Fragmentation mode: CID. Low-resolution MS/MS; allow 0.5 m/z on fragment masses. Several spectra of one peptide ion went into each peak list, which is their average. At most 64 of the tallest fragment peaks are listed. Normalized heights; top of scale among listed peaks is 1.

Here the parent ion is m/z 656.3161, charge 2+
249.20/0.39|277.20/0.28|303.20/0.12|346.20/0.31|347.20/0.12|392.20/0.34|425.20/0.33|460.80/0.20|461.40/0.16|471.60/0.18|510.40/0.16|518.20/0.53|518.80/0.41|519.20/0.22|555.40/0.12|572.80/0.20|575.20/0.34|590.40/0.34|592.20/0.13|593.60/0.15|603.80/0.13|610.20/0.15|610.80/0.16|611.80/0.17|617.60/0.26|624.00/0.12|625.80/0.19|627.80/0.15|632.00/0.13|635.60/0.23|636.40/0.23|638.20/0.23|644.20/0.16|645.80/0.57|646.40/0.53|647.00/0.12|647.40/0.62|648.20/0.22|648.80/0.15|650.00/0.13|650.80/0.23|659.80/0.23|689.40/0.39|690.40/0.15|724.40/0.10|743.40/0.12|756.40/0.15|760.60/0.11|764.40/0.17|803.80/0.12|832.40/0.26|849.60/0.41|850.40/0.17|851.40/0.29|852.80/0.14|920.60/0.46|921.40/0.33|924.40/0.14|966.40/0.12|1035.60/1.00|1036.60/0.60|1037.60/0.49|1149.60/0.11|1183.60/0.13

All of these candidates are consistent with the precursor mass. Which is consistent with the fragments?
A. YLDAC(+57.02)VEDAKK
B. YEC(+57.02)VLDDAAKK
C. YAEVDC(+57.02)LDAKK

It's A: YLDAC(+57.02)VEDAKK. Match counts for b and y ions: 16 for A, 7 for B and 8 for C.

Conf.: 0.99
Peak labels: 249.20 = a2 | 277.20 = b2 | 346.20 = y3 | 392.20 = b3 | 425.20 = y7 2+ | 460.80 = y8 2+ | 461.40 = y4 | 518.20 = y9 2+ | 575.20 = y10 2+ | 590.40 = y5 | 647.40 = prec-H2O 2+ | 689.40 = y6 | 690.40 = y6 13C | 832.40 = y7-NH3 | 849.60 = y7 | 850.40 = y7 13C | 851.40 = b7 | 920.60 = y8 | 921.40 = y8 13C | 966.40 = b8 | 1035.60 = y9 | 1036.60 = y9 13C